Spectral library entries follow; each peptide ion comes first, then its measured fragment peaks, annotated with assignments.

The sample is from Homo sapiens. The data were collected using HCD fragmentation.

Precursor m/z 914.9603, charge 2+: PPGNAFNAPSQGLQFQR
    126.055[250]
    175.119[964] [y1]
    175.144[267]
    209.798[10000]
    228.098[436]
    366.177[236] [b4]
    409.218[607] [a5]
    437.214[1154] [b5]
    447.255[1493]
    450.246[275] [y3]
    556.287[365] [a6]
    584.282[752] [b6]
    589.294[315]
    647.314[298]
    676.326[1808]
    681.299[302] [b7-NH3]
    698.327[701] [b7]
    704.335[327]
    722.346[1714]
    741.369[348] [a8]
    748.411[804] [y6]
    752.336[264] [b8-NH3]
    769.363[1541] [b8]
    774.254[347]
    789.409[932]
    791.368[1843]
    793.268[339]
    809.378[4787]
    817.906[340] [y15 2+]
    838.875[677]
    847.881[255]
    848.381[804]
    857.917[244] [y16-NH3 2+]
    866.431[3999]
    869.881[265]
    878.355[305]
    887.338[837]
    887.386[271]
    888.341[871]
    896.399[796]
    900.413[327]
    904.453[632]
    905.353[378]
    905.401[2866]
    905.453[680]
    905.953[1034] [p-H2O 2+]
    906.350[881]
    906.446[2900] [p-NH3 2+]
    922.464[1906]
    923.466[2089]
    1000.421[272]
    1001.426[371]
    1018.432[754]
    1018.539[259]
    1035.546[888]
    1036.547[1543]
    1060.552[5230] [y9]
    1106.469[250]
    1131.592[1753] [y10]
    1245.633[2053] [y11]
    1392.701[1241] [y12]
    1463.738[282] [y13]
    1634.791[285] [y15]
    1635.804[433] [y15 isotope]
Confidence: firm

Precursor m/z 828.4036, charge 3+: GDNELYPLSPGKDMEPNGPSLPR
    129.103[427]
    136.076[762] [imm. Y]
    183.150[479] [int PL-CO]
    211.145[456] [int PL]
    212.103[467] [int PN]
    226.083[679] [int NE-H2O]
    244.093[1538] [int NE]
    269.089[467] [b3-H2O]
    272.172[2097] [y2]
    283.177[783] [int PGK]
    287.100[592] [b3]
    298.177[983] [int PLS]
    336.120[543]
    339.168[603] [int NEL-H2O]
    340.150[500]
    357.177[2069] [int NEL]
    381.105[737]
    398.132[740] [b4-H2O]
    399.116[728] [b4-NH3]
    410.227[403] [y8-H2O 2+]
    410.725[414] [y8-NH3 2+]
    416.142[1560] [b4]
    419.233[2079] [y8 2+]
    450.160[405]
    466.195[867]
    484.205[1949]
    494.189[1678]
    501.233[981] [a5]
    511.215[587] [b5-H2O]
    512.201[1896] [b5-NH3]
    520.242[538] [int NELY]
    529.228[2203] [b5]
    534.181[581]
    569.342[1576] [y5]
    580.345[557] [int PLSPGK]
    626.363[1908] [y6]
    629.260[549]
    630.247[433]
    647.267[2130]
    657.254[1576]
    658.282[1427]
    664.294[724] [a6]
    674.281[1083] [b6-H2O]
    675.265[2432] [b6-NH3]
    692.290[3171] [b6]
    740.407[782] [y7]
    745.314[640]
    747.874[3267] [y14 2+]
    791.391[1785] [y15 2+]
    837.460[9365] [y8]
    887.457[709] [y17-H2O 2+]
    887.951[1028] [y17-NH3 2+]
    896.460[10000] [y17 2+]
    955.457[1472]
    966.503[1025] [y9]
    969.486[553] [y18-NH3 2+]
    977.991[3823] [y18 2+]
    989.461[551] [b9]
    1034.538[1013] [y19 2+]
    1097.536[750] [y10]
    1099.535[514]
    1212.567[964] [y11]
    1494.743[626] [y14]
    1646.754[577] [b15]
Confidence: firm

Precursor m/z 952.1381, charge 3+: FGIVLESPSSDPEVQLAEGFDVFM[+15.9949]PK
    120.081[1578] [imm. F]
    129.103[938] [y1-H2O]
    147.113[1193] [y1]
    201.087[1067] [int AE]
    214.155[1054] [int QL-CO]
    226.155[1200] [y2-H2O]
    227.103[3438] [int PE]
    228.135[2964] [int VQ]
    242.150[1772] [int QL]
    244.166[8906] [y2]
    270.181[987] [int GIV]
    313.186[1198] [int QLA]
    318.182[4817] [b3]
    326.172[1855] [int PEV]
    327.204[1559] [y3-CH4SO]
    387.152[2993] [int PSSD]
    389.254[1718] [a4]
    391.201[5244] [y3]
    417.251[3484] [b4]
    454.231[2664] [int PEVQ]
    474.181[1831]
    474.272[1276] [y4-CH4SO]
    502.341[1399] [a5]
    530.334[2368] [b5]
    538.270[3738] [y4]
    546.294[1428]
    567.312[1014] [int PEVQL]
    573.343[1285] [y5-CH4SO]
    613.244[1885] [int PSSDPE]
    631.383[1104] [a6]
    633.321[944]
    637.342[2698] [y5]
    659.376[4900] [b6]
    688.362[951]
    700.276[2406]
    712.315[2007]
    716.312[930]
    728.392[1313] [b7-H2O]
    729.354[1368]
    746.411[3352] [b7]
    752.367[3289] [y6]
    799.346[1578]
    835.441[1238] [y7-CH4SO]
    840.373[2922]
    892.459[3799] [y8-CH4SO]
    899.436[3035] [y7]
    927.404[2197]
    956.456[10000] [y8]
    1021.500[2406] [y9-CH4SO]
    1041.473[1395]
    1067.496[1135] [y9-H2O]
    1085.501[6460] [y9]
    1092.540[3384] [y10-CH4SO]
    1114.541[1156] [b11-H2O]
    1132.554[4841] [b11]
    1156.536[7563] [y10]
    1169.538[1038]
    1205.629[1320] [y11-CH4SO]
    1269.620[2681] [y11]
    1358.650[5610] [b13]
    1398.684[1069]
    1457.720[2333] [b14]
    1529.805[1276]
    1585.778[1307] [b15]
Confidence: firm

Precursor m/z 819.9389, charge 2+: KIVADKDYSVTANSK
    129.102[10000] [y1-H2O]
    136.986[486]
    158.920[511]
    183.149[1351]
    197.166[1117]
    206.816[570]
    216.565[579]
    224.177[637] [b2-H2O]
    234.145[3718] [y2]
    242.187[943] [b2]
    331.162[1111] [y3-NH3]
    341.254[1753] [b3]
    348.188[3607] [y3]
    368.326[742]
    412.293[1391] [b4]
    414.229[886]
    419.225[3714] [y4]
    520.270[3820] [y5]
    523.526[884]
    527.322[3369] [b5]
    537.298[966]
    592.319[836]
    655.413[1277] [b6]
    683.744[943]
    699.346[7759] [y13 2+]
    703.371[1501] [b13 2+]
    706.377[1705] [y7]
    709.161[1354]
    755.885[1378] [y14 2+]
    802.307[3811]
    810.935[3614] [p-H2O 2+]
    869.434[3453] [y8]
    984.457[4580] [y9]
    1112.561[4708] [y10]
    1119.603[1704] [b10]
    1227.594[4195] [y11]
    1298.636[6180] [y12]
    1300.669[1048]
    1397.700[3017] [y13]
    1398.682[1219]
    1464.688[1043]
Confidence: firm

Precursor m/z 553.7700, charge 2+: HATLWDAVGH
    110.072[6190] [imm. H]
    129.102[901]
    138.066[623] [y1-H2O]
    156.077[6346] [y1]
    171.149[3984]
    173.092[1606] [int AT]
    173.128[1214]
    175.119[1447]
    181.109[2276] [a2]
    189.087[735]
    195.087[862] [y2-H2O]
    199.144[2458]
    199.180[673]
    201.124[1088]
    209.104[9483] [b2]
    213.098[7608] [y2]
    217.082[728]
    228.135[630] [int AVG]
    286.104[1209]
    310.151[1208] [b3]
    312.167[1363] [y3]
    369.224[1635]
    373.199[1185]
    383.203[1925] [y4]
    423.237[831] [b4]
    442.277[678]
    454.974[2260]
    479.974[1390]
    498.231[1017] [y5]
    501.259[605]
    515.296[627]
    530.341[685]
    530.769[922]
    543.828[705]
    544.768[10000] [p-H2O 2+]
    589.346[588]
    629.406[771]
    632.295[2550]
    658.837[1018]
    684.310[1720] [y6]
    692.337[996]
    706.333[592] [b6-H2O]
    708.372[804]
    724.341[1612] [b6]
    745.382[633]
    780.417[1010]
    795.382[1657] [b7]
    797.400[1393] [y7]
    832.416[1366]
    834.323[1485]
    835.340[882]
    866.455[922] [a8]
    876.441[841] [b8-H2O]
    878.452[826]
    880.431[712] [y8-H2O]
    894.449[2731] [b8]
    898.442[7326] [y8]
    907.411[608]
    909.457[7506]
    933.427[1417]
    934.419[714]
    951.467[3813] [b9]
    969.478[3158] [y9]
    1008.522[1090]
Confidence: firm